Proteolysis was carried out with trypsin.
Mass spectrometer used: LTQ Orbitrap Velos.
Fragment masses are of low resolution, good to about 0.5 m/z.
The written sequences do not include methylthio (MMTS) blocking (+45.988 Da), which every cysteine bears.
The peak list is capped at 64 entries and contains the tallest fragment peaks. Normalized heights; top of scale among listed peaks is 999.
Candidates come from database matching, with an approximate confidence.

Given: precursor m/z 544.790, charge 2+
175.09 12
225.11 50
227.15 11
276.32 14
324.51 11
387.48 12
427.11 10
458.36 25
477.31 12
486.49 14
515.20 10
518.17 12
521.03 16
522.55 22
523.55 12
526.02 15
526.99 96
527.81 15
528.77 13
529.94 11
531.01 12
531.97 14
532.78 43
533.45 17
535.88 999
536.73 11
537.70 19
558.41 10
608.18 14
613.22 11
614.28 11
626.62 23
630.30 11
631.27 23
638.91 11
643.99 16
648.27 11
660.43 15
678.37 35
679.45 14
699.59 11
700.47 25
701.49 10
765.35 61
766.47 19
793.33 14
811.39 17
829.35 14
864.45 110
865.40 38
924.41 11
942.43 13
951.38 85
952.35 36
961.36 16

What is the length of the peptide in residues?
Peptide length = 10 residues.

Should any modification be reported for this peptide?
No, none.

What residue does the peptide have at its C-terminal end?
That is lysine (K).

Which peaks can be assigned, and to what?
y4: 458.36
y6 +GY: 678.37
y7 +S: 765.35
y8 +V: 864.45
y9 +S: 951.38
b2 +HS: 225.11
b6: 631.27
a7: 700.47
prec-H2O(2+): 535.88
y6 isotope: 679.45
y7 isotope: 766.47
y8 isotope: 865.40
y9 isotope: 952.35

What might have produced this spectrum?
HSVSGYPTLK
Match confidence: 99%

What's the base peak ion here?
The signal at m/z 535.88 is annotated prec-H2O(2+): the whole peptide after loss of water.

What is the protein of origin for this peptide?
Protein disulfide-isomerase (BEMITA_LOCUS10188, A0A9P0F4F9), residues 91 to 100.